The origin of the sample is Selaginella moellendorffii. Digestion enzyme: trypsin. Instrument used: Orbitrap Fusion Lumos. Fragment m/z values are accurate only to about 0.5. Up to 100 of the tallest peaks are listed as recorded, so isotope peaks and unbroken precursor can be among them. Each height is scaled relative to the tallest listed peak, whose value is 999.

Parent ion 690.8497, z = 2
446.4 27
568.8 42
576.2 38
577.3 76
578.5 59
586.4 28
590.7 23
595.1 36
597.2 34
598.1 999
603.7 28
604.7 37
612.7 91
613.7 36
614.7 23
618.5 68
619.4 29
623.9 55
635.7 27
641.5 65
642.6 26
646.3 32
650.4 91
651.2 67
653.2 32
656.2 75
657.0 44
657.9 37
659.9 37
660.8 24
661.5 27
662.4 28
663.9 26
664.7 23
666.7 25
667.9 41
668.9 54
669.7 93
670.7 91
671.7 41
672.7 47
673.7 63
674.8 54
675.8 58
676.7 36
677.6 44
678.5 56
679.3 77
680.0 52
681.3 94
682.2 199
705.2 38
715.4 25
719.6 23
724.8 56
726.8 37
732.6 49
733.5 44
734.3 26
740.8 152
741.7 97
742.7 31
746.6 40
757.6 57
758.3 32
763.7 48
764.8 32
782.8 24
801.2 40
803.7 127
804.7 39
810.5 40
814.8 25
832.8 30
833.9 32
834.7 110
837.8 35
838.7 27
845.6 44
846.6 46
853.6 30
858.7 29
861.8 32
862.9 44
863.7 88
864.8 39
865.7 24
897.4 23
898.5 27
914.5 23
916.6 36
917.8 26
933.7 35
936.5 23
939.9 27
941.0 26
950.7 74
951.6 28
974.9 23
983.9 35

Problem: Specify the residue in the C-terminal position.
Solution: Arginine (R)

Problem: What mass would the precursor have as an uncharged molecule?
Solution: Using (m/z − 1.00728) × 2, the mass is 1379.685 Da.

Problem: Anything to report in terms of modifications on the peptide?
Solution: The answer is no.

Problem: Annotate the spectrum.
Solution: 446.4 y4, 618.5 y6, 803.7 y9, 598.1 y12^2, 682.2 parent-H2O^2, 619.4 y6 13C, 804.7 y9 13C

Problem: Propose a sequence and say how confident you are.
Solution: VSPFFGGAGDSLAR
Assignment confidence: very likely
Other contenders: none in contention

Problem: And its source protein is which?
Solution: FAD dependent oxidoreductase domain-containing protein (SELMODRAFT_432304, D8TFL0), residues 106 to 119.